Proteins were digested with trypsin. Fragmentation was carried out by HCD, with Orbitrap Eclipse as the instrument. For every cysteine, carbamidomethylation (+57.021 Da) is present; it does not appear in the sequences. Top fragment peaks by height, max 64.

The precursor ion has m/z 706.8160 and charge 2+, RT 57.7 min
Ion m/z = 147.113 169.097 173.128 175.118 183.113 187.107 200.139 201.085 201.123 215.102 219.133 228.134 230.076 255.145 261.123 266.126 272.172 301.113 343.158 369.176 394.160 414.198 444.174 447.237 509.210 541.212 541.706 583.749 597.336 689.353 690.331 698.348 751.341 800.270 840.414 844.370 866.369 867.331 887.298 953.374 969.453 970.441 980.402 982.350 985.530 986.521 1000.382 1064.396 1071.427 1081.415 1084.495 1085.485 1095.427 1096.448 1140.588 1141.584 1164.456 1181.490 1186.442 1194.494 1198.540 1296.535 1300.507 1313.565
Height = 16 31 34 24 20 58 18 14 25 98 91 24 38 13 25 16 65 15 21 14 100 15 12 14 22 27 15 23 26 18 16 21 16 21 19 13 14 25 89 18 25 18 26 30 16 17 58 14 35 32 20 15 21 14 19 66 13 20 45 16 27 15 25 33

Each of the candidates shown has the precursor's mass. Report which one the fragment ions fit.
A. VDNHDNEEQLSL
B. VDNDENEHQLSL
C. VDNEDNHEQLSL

VDNDENEHQLSL, choice B.

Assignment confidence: 99%
Annotated peaks: y2+ +SL = 219.133, y5+ +HQL = 597.336, y7+ +NE = 840.414, y8+ +E = 969.453, y9+ +D = 1084.495, y10+ +N = 1198.540, y11+ +D = 1313.565, b2+ +VD = 215.102, b4+ +ND = 444.174, b8+ = 953.374, b9+ +Q = 1081.415, b9++ = 541.212, b10+ +L = 1194.494, y2-H2O+ = 201.123, y10-NH3+ = 1181.490, y11-NH3+ = 1296.535, b9-NH3+ = 1064.396, a2+ = 187.107, NEHQ internal = 509.210